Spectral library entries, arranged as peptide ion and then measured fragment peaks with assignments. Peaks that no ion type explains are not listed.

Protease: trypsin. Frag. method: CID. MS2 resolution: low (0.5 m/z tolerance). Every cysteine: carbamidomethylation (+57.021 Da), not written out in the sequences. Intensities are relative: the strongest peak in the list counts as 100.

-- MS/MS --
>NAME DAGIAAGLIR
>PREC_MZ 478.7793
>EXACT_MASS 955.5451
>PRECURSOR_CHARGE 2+
peak_mz	norm. int.	annotation
186.99	8	b(2)
288.20	8	y(2)
329.12	27	a(4)
357.15	34	b(4)
358.13	6	b(4) isotope
385.70	11	y(8)++
428.19	25	b(5)
429.07	6	b(5) isotope
458.43	41	y(4)
459.28	11	y(4) isotope
469.49	51	precursor-H2O++
499.21	19	b(6)
500.38	7	b(6) isotope
529.28	19	y(5)
600.39	100	y(6)
601.48	29	y(6) isotope
669.29	10	b(8)
713.46	7	y(7)
770.44	15	y(8)
771.43	6	y(8) isotope
782.38	7	b(9)
Assignment confidence: 99%

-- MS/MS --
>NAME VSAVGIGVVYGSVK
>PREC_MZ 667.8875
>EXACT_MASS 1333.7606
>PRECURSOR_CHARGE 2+
peak_mz	norm. int.	annotation
357.15	12	b(4)
390.15	16	y(4)
396.19	16	b(5)-H2O
414.10	10	b(5)
539.53	19	y(11)++
553.28	25	y(5)
574.83	18	y(12)++
618.41	18	y(13)++
652.26	53	y(6)
658.62	100	precursor-H2O++
683.33	12	b(8)
782.41	12	b(9)
808.51	13	y(8)
921.59	22	y(9)
945.41	11	b(10)
978.54	59	y(10)
979.57	26	y(10) isotope
1002.42	14	b(11)
1077.67	10	y(11)
Assignment confidence: 99%

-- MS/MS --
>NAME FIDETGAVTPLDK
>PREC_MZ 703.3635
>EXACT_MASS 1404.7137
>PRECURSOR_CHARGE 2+
peak_mz	norm. int.	annotation
472.28	100	y(4)
473.20	25	y(4) isotope
573.32	88	y(5)
574.27	18	y(5) isotope
588.20	30	b(5)-H2O
606.19	22	b(5)
654.40	20	y(6)-H2O
663.24	26	b(6)
672.30	48	y(6)
716.33	21	b(7)-H2O
734.33	18	b(7)
743.41	20	y(7)
800.41	65	y(8)
801.37	20	y(8) isotope
815.33	19	b(8)-H2O
833.43	51	b(8)
834.40	20	b(8) isotope
883.52	23	y(9)-H2O
901.44	37	y(9)
916.50	29	b(9)-H2O
917.39	19	b(9)-H2O isotope
934.44	65	b(9)
1145.52	59	y(11)
1146.55	37	y(11) isotope
Assignment confidence: 99%